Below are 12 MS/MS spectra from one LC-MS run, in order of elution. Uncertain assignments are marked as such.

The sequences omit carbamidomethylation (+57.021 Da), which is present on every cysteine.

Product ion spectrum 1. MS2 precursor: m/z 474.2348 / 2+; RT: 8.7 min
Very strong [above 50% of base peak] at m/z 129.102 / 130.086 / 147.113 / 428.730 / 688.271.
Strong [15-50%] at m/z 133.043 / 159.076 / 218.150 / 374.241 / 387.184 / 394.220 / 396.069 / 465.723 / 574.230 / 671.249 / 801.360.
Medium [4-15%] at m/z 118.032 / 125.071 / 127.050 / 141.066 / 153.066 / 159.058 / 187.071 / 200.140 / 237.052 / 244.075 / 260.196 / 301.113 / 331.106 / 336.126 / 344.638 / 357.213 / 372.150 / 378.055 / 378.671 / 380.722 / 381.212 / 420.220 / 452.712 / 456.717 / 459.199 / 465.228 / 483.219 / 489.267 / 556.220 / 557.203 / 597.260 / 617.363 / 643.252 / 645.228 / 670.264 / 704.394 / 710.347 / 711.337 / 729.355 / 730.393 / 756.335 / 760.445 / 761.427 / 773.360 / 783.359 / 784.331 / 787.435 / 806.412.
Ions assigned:
147.113  y1 +K
260.196  y2 +I
374.241  y3 +N
489.267  y4 +D
617.363  y5 +K
704.394  y6 +S
381.212  y7++ +G
244.075  b2 +[+26.0157]-CG
331.106  b3 +S
459.199  b4 +K
574.230  b5 +D
688.271  b6 +N
344.638  b6++
801.360  b7 +I
129.102  y1-H2O
130.086  y1-NH3
357.213  y3-NH3
556.220  b5-H2O
557.203  b5-NH3
670.264  b6-H2O
671.249  b6-NH3
336.126  b6-NH3++
784.331  b7-NH3
159.058  a1
773.360  a7
465.228  parent-H2O++
465.723  parent-NH3++
133.043  Imm-C(cam)
Leading candidate: [+26.0157]-CGSKDNIK
Estimated probability: 90%
Next best: -

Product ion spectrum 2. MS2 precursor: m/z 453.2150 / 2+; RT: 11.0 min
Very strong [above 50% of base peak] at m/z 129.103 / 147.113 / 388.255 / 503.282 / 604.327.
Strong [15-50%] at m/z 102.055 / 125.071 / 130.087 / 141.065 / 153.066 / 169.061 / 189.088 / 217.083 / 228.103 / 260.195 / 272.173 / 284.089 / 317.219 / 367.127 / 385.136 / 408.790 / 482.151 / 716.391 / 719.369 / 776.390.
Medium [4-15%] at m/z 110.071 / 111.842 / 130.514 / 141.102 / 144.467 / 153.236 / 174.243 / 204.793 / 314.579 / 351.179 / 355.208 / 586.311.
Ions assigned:
147.113  y1 +K
260.195  y2 +L
317.219  y3 +G
388.255  y4 +A
503.282  y5 +D
604.327  y6 +T
719.369  y7 +D
776.390  y8 +G
129.103  y1-H2O
130.087  y1-NH3
586.311  y6-H2O
351.179  y7-H2O++
169.061  b2-H2O
284.089  b3-H2O
385.136  b4-H2O
102.055  a1
189.088  int DT-CO
217.083  int DT
Leading candidate: EGDTDAGLK
Estimated probability: 99%
Next best: -

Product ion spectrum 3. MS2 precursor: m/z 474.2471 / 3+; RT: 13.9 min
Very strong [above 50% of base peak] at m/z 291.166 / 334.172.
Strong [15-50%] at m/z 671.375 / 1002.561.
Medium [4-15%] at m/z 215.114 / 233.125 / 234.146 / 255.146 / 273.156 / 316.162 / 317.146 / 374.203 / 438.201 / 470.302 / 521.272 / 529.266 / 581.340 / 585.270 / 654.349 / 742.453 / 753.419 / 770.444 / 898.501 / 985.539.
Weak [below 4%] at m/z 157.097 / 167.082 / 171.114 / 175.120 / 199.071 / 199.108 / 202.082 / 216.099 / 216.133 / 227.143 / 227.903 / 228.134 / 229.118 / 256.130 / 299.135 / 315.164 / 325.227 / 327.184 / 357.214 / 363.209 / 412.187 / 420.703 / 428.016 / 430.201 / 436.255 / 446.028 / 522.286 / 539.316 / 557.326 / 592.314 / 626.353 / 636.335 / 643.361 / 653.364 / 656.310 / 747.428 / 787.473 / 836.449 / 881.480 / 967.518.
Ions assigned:
438.201  y4
585.270  y5 +F
656.310  y6 +A
420.703  y8++ +PS
325.227  b3 +KPV
227.143  b4++ +Q
581.340  b5 +Q
836.449  b8 +PSA
374.203  y4-CH4SO
521.272  y5-CH4SO
412.187  y8-NH3++
436.255  b4-NH3
747.428  b7-H2O
Leading candidate: KPVQQPSAFGSM[+15.9949]K
Estimated probability: 60%
Next best: other, 40%

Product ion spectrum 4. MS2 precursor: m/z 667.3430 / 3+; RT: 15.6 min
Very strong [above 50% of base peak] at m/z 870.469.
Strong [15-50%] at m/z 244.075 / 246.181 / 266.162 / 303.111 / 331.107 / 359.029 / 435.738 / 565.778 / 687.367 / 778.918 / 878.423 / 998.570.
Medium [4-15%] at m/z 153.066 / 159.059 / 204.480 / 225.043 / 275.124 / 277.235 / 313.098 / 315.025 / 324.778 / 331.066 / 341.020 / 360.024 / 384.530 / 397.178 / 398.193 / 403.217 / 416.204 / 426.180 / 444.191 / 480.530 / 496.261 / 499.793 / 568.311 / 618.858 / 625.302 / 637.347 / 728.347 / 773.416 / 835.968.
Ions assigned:
246.181  y2 +VK
773.416  y8
870.469  y9 +P
435.738  y9++
998.570  y10 +K
568.311  y11++ +H
778.918  y15++
244.075  b2 +[+26.0157]-CG
331.107  b3 +S
444.191  b4 +L
728.347  b7 +GNI
565.778  b10++ +HHK
313.098  b3-H2O
426.180  b4-H2O
159.059  a1
303.111  a3
266.162  int HK
275.124  int HH
403.217  int HHK
Leading candidate: [+26.0157]-CGSLGNIHHKPGGGQVEVK
Estimated probability: 90%
Next best: -

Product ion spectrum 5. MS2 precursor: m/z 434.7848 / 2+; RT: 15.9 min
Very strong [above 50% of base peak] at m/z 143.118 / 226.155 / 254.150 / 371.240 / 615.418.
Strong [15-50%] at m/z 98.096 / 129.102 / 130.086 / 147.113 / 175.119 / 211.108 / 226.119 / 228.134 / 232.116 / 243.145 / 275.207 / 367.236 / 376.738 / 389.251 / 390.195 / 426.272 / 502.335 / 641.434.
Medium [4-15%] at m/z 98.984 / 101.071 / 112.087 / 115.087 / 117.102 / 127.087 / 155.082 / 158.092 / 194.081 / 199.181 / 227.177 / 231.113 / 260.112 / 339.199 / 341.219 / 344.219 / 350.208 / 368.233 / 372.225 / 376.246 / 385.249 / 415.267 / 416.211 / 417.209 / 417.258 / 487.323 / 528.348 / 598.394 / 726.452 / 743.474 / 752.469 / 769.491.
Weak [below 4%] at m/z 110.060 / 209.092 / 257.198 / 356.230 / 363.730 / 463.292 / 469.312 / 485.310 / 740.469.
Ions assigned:
147.113  y1 +K
275.207  y2 +K
389.251  y3 +N
502.335  y4 +I
615.418  y5 +I
743.474  y6 +Q
254.150  b2 +[+26.0157]-VQ
367.236  b3 +I
129.102  y1-H2O
130.086  y1-NH3
257.198  y2-H2O
371.240  y3-H2O
372.225  y3-NH3
485.310  y4-NH3
598.394  y5-NH3
726.452  y6-NH3
363.730  y6-NH3++
350.208  b3-NH3
463.292  b4-NH3
98.096  a1
226.155  a2
426.272  parent-NH3++
199.181  int II-CO
227.177  int II
228.134  int IN
243.145  int NK
341.219  int IIN
356.230  int INK
469.312  int IINK
101.071  Imm-Q
Leading candidate: [+26.0157]-VQIINKK
Estimated probability: 75%
Next best: other, 25%

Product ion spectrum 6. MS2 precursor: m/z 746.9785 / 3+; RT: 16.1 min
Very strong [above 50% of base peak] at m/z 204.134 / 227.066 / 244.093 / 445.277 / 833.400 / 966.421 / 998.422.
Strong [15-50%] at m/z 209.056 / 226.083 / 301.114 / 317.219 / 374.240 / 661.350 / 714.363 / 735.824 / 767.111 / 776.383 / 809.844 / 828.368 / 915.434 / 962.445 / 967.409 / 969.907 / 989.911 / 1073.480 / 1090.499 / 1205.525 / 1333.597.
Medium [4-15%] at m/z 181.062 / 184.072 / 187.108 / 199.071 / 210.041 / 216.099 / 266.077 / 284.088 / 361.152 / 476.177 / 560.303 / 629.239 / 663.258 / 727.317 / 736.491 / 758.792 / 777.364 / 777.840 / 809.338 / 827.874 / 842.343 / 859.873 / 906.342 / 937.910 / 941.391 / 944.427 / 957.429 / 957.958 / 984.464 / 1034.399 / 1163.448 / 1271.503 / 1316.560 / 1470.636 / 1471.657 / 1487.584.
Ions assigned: -
Leading candidate: not identified

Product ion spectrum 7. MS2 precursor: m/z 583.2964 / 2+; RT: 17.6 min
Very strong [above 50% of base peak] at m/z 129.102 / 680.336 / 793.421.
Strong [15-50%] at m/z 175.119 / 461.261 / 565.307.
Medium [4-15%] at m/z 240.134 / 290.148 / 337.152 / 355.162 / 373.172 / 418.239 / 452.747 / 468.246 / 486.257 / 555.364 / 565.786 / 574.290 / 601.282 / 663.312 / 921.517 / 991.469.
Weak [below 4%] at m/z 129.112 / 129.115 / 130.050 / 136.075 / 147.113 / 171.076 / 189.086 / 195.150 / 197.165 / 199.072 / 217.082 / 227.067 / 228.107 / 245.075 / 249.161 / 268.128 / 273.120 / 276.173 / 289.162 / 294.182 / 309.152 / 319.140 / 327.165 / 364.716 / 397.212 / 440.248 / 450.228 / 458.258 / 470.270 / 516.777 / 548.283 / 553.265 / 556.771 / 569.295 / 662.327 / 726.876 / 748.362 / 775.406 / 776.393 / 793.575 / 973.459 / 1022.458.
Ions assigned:
175.119  y1 +R
290.148  y2 +D
418.239  y3 +K
565.307  y4 +F
680.336  y5 +D
793.421  y6 +L
397.212  y6++
921.517  y7 +K
461.261  y7++
245.075  b2 +[+27.9949]-SE
373.172  b3 +K
486.257  b4 +L
601.282  b5 +D
748.362  b6 +F
991.469  b8 +KD
273.120  y2-NH3
548.283  y4-NH3
662.327  y5-H2O
663.312  y5-NH3
775.406  y6-H2O
776.393  y6-NH3
452.747  y7-NH3++
516.777  y8-H2O++
227.067  b2-H2O
355.162  b3-H2O
468.246  b4-H2O
973.459  b8-H2O
217.082  a2
458.258  a4
574.290  parent-H2O++
276.173  int FK
129.112  Imm-R
Leading candidate: [+27.9949]-SEKLDFKDR
Estimated probability: 85%
Next best: other, 15%

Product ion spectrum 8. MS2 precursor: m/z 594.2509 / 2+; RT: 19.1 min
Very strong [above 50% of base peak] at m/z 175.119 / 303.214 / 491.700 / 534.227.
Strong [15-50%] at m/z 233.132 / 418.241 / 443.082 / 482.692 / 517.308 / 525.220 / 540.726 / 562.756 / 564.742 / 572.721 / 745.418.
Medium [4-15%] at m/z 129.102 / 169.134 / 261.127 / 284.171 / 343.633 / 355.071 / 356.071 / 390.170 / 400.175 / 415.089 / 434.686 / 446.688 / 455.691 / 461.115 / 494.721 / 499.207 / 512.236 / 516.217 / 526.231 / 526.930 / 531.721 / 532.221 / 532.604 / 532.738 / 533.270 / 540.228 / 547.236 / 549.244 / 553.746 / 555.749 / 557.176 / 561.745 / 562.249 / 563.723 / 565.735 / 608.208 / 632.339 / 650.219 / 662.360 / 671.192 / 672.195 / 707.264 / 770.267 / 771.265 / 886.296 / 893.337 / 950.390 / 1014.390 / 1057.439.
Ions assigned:
175.119  y1 +R
303.214  y2 +K
418.241  y3 +D
517.308  y4 +V
632.339  y5 +D
745.418  y6 +L
261.127  b2 +M[+15.9949]L
443.082  b3 +E[+52.9115]
671.192  b5 +LD
770.267  b6 +V
233.132  a2
415.089  a3
562.249  parent-CH4SO++
Leading candidate: M[+15.9949]LELDVDKR with an iron(III) ion in place of three protons (+52.911 Da) (unlocalised)
Estimated probability: 90%
Next best: -

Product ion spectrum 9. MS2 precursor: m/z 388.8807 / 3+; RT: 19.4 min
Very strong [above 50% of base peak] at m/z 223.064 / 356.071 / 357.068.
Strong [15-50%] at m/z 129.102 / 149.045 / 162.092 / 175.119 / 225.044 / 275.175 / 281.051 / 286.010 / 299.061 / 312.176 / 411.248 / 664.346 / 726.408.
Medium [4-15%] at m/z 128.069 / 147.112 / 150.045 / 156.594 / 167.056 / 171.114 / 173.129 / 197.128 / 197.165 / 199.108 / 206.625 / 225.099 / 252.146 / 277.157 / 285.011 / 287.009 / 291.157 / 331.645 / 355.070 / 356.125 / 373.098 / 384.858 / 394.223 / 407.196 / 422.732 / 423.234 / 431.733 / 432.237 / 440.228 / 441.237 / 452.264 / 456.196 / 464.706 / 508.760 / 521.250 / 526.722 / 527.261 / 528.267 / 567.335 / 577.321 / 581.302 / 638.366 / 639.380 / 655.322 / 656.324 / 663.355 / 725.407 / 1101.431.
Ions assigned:
175.119  y1 +R
312.176  y2 +H
156.594  y2++
411.248  y3 +V
567.335  y5 +GV
638.366  y6 +A
725.407  y7 +S
431.733  y8++ +H
440.228  b3 +[+26.0157]-YIH
527.261  b4 +S
655.322  b6 +AG
394.223  y3-NH3
422.732  y8-H2O++
162.092  a1
275.175  a2
Leading candidate: [+26.0157]-YIHSAGVVHR
Estimated probability: 80%
Next best: other, 20%

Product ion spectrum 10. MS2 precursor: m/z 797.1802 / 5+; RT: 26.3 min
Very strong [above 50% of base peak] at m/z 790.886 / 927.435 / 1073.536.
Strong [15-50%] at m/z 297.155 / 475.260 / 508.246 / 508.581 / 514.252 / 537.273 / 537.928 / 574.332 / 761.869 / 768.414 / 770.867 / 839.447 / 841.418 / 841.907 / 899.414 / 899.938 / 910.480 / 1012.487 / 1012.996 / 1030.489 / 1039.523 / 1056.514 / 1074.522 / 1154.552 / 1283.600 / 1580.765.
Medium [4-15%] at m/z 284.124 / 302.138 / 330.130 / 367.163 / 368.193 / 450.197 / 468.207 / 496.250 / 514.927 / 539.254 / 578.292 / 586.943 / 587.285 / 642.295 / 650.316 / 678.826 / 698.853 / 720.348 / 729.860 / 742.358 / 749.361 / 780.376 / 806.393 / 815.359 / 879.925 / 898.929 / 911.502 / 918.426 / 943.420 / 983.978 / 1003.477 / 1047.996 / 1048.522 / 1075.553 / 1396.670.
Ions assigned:
475.260  y4
574.332  y5 +V
768.414  y7 +GH
839.447  y8 +A
910.480  y9 +A
1039.523  y10 +E
1154.552  y11 +D
1283.600  y12 +E
642.295  y12++
1396.670  y13 +L
698.853  y13++
742.358  y14++ +S
1580.765  y15 +P
790.886  y15++
841.418  y16++ +T
898.929  y17++ +D
927.435  y18++ +G
983.978  y19++ +I
1012.487  y20++ +G
1047.996  y21++ +A
297.155  b3 +[+26.0157]-QAA
368.193  b4 +A
496.250  b5 +Q
1073.536  b10
537.273  b10++
650.316  b12++ +PE
678.826  b13++ +G
879.925  b17++
918.426  y18-H2O++
1003.477  y20-H2O++
943.420  b9-NH3
1056.514  b10-NH3
720.348  b14-H2O++
770.867  b15-H2O++
806.393  b16-H2O++
284.124  int PEG
330.130  int AEE
578.292  int PHTEI
1012.996  y20++ isotope
Leading candidate: [+26.0157]-QAAAQPHTEIPEGTTAEEAGIGDTPSLEDEAAGHVTQAR
Estimated probability: 85%
Next best: other, 15%

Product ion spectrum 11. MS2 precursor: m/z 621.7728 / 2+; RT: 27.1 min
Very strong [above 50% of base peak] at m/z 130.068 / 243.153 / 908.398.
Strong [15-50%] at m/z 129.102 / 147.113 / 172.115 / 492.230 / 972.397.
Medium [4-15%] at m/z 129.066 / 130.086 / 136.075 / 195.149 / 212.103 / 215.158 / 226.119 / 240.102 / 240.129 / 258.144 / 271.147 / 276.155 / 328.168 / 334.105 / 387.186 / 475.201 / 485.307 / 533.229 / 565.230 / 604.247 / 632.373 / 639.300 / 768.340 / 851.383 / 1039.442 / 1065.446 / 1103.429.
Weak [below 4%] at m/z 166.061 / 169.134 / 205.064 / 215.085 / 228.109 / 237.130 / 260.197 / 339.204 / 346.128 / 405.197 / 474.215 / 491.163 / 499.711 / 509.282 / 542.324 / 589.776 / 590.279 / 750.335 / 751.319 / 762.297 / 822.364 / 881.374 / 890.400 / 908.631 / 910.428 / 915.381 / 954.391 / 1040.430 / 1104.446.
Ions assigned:
147.113  y1 +K
276.155  y2 +E
405.197  y3 +E
492.230  y4 +S
639.300  y5 +F
768.340  y6 +E
915.381  y7 +M[+15.9949]
972.397  y8 +G
1103.429  y9 +M
271.147  b2 +[+26.0157]-IM
328.168  b3 +G
475.201  b4 +M[+15.9949]
604.247  b5 +E
751.319  b6 +F
129.102  y1-H2O
130.086  y1-NH3
258.144  y2-H2O
387.186  y3-H2O
474.215  y4-H2O
750.335  y6-H2O
908.398  y8-CH4SO
954.391  y8-H2O
1039.442  y9-CH4SO
243.153  a2
589.776  parent-CH4SO++
205.064  int GM[+15.9949]
334.105  int GM[+15.9949]E
590.279  parent-CH4SO++ isotope
Leading candidate: [+26.0157]-IMGM[+15.9949]EFSEEK
Estimated probability: 85%
Next best: other, 15%

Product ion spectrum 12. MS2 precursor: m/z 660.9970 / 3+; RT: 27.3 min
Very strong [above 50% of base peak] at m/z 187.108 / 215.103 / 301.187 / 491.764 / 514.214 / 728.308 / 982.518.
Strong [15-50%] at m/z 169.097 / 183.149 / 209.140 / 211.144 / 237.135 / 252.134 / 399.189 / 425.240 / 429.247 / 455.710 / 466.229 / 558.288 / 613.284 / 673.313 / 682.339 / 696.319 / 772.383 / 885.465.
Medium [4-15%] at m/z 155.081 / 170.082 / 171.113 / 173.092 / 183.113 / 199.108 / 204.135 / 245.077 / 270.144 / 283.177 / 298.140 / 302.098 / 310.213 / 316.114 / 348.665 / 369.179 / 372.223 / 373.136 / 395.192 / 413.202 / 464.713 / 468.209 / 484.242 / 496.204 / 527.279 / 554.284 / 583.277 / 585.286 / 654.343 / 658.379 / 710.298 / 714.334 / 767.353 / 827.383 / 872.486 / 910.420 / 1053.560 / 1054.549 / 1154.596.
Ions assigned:
204.135  y2 +GK
301.187  y3 +P
372.223  y4 +A
429.247  y5 +G
558.288  y6 +E
673.313  y7 +D
772.383  y8 +V
885.465  y9 +L
982.518  y10 +P
491.764  y10++
1053.560  y11 +A
527.279  y11++
1154.596  y12 +T
215.103  b2 +[+26.0157]-ST
413.202  b4 +PT
484.242  b5 +A
613.284  b6 +E
728.308  b7 +D
827.383  b8 +V
283.177  y3-H2O
395.192  b4-H2O
466.229  b5-H2O
710.298  b7-H2O
910.420  b9-H2O
187.108  a2
585.286  a6
155.081  int PG
169.097  int AP
171.113  int TP-CO
173.092  int TA
183.149  int PL-CO
199.108  int TP
211.144  int PL
245.077  int ED
252.134  int PTA-H2O
270.144  int PTA
302.098  int DEG
310.213  int PLV
316.114  int AED
373.136  int DEGA
399.189  int PTAE
425.240  int PLVD
514.214  int PTAED
554.284  int PLVDE
Leading candidate: [+26.0157]-STPTAEDVTAPLVDEGAPGK
Estimated probability: 85%
Next best: other, 15%

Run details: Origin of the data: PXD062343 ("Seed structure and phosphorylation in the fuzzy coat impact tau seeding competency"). Organism(s): Homo sapiens. The digesting enzyme was trypsin. Instrument used: Orbitrap Exploris 480. Fragmentation used: HCD.